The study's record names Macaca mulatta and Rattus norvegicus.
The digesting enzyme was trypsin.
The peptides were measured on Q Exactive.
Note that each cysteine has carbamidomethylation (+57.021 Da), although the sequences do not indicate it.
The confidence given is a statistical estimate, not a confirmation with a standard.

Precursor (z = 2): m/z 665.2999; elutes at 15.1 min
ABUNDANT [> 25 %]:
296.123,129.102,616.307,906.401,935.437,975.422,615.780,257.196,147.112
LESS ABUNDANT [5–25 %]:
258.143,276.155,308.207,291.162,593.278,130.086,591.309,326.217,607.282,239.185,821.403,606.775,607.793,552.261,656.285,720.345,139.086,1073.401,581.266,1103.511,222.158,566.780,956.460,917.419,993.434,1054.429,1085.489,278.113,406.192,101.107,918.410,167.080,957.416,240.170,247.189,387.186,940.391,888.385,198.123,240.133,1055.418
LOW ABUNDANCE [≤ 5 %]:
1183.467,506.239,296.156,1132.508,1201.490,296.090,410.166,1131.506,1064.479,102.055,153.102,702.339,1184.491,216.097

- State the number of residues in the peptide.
  It contains 11 residues.

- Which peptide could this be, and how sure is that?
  {"KKS(ph)PSESTEEK": "confident, 99%"}

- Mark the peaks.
  a1 101.107
immonium E 102.055
y1-H2O 129.102
y1-NH3 130.086
y1 147.112
b2-H2O 239.185
b2-NH3 240.170
b2 257.196
y2-H2O 258.143
y2 276.155
b3-H3PO4 326.217
y3-H2O 387.186
y4 506.239
y10-H3PO4^2 552.261
y5 593.278
p-H3PO4^2 616.307
p-H2O^2 656.285
y8-H2O 888.385
y8 906.401
b9-H3PO4 956.460
y9-H3PO4 975.422
b9 1054.429
y9 1073.401
b10-H3PO4 1085.489
y10-H3PO4 1103.511
b10 1183.467
y10 1201.490

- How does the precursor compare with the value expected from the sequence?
  Referenced to the computed m/z of 665.3003, the error is -0.6 ppm.

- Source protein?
  Pleckstrin and Sec7 domain containing 3 (PSD3, A0A5F7ZXG3, Macaca mulatta), residues 989 to 999; it is shared, with other genes numbering 1.

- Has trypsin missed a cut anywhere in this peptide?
  Missed sites: 2, after K1 and K2.

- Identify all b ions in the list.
  b2, b9 and b10.